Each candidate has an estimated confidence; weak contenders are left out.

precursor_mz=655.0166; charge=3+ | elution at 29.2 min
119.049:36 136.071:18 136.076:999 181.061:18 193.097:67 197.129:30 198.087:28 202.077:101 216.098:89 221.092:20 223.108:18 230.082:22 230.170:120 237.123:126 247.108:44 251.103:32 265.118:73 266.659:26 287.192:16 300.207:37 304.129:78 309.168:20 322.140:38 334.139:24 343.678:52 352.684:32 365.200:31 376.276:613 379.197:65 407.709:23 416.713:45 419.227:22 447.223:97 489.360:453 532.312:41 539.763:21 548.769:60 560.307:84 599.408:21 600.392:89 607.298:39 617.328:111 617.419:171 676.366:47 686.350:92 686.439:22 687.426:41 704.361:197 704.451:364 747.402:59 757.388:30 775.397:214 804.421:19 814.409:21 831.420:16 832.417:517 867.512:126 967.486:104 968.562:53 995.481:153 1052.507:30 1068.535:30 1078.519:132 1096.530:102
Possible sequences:
- (+229.16)-GC(+57.02)IGSAGYTYSQIK(+229.16) 0.99
Mods: a TMT 6/10/11-plex tag on the N-terminus, carbamidomethylation on C2 and a TMT 6/10/11-plex tag on K14; Formula: C81[13C]8H141N19[15N]2O26S; Matched intensity: 89%; Bond coverage: 13 of 13; Neutral mass: 1962.028 Da; Specificity: one end was not made by the enzyme
Peak assignments:
- Imm-Y, 136.076
- int(GY-28), 193.097
- int(SQ-18), 198.087
- int(SQ), 216.098
- int(GY), 221.092
- int(YS-28), 223.108
- cleaved tag, 230.170
- int(YT-28), 237.123
- int(YT-18), 247.108
- int(YS), 251.103
- int(YT), 265.118
- b1, 287.192
- int(GYT-18), 304.129
- int(GYT), 322.140
- y1, 376.276
- a2, 419.227
- b2, 447.223
- y2, 489.360
- a3, 532.312
- b3, 560.307
- y3-18, 599.408
- y3-17, 600.392
- b4, 617.328
- y3, 617.419
- a5, 676.366
- b5-18, 686.350
- y4-18, 686.439
- y4-17, 687.426
- b5, 704.361
- y4, 704.451
- a6, 747.402
- b6-18, 757.388
- b6, 775.397
- a7, 804.421
- b7-18, 814.409
- b7, 832.417
- y5, 867.512
- a8, 967.486
- y6, 968.562
- b8, 995.481
- a9, 1068.535
- b9-18, 1078.519
- b9, 1096.530

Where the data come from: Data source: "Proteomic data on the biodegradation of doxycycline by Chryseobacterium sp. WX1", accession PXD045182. Derived from Chryseobacterium sp. P567. Sample details: strain: WX1; material: cells; time: 24 h; medium: doxycycline degradation medium. Proteins were cut into peptides with trypsin. Setup: Orbitrap Exploris 480, HCD.